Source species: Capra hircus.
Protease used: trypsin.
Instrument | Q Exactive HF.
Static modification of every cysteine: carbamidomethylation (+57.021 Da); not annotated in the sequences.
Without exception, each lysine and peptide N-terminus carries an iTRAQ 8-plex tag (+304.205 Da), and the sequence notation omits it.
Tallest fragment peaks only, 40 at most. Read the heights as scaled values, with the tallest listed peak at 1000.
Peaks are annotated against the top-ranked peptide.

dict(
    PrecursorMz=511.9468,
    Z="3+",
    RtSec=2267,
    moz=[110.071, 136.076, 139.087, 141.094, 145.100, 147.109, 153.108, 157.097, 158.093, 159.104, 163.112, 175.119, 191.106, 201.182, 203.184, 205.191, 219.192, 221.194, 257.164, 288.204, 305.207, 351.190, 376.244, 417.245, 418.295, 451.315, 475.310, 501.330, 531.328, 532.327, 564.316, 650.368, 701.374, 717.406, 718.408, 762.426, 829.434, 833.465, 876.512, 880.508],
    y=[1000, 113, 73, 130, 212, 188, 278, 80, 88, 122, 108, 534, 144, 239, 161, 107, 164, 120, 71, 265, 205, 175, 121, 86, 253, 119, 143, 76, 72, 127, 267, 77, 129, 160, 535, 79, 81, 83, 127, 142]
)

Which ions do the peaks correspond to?
y1 +R (175.119); y2 +L (288.204); y3 +E (417.245); y4 +F (564.316); y5 +H (701.374); y5++ (351.190); y7 +GA (829.434); b1 +I (418.295); b5 (762.426); b6 +A (833.465); y1-NH3 (158.093); b2-H2O (501.330); immonium H (110.071)

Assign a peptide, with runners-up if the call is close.
ITADGAHFELR (0.99)

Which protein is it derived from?
Calcium homeostasis endoplasmic reticulum protein (CHERP, A0A452EIR5), residues 201 to 211; it is shared, with other genes numbering 3.

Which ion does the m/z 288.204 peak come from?
The ion y2 accounts for m/z 288.204: the last 2 residues (LR), charge 1+.

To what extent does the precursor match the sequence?
-4.4 ppm, based on a calculated m/z of 511.9491.

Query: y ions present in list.
y1, y2, y3, y4, y5 and y7.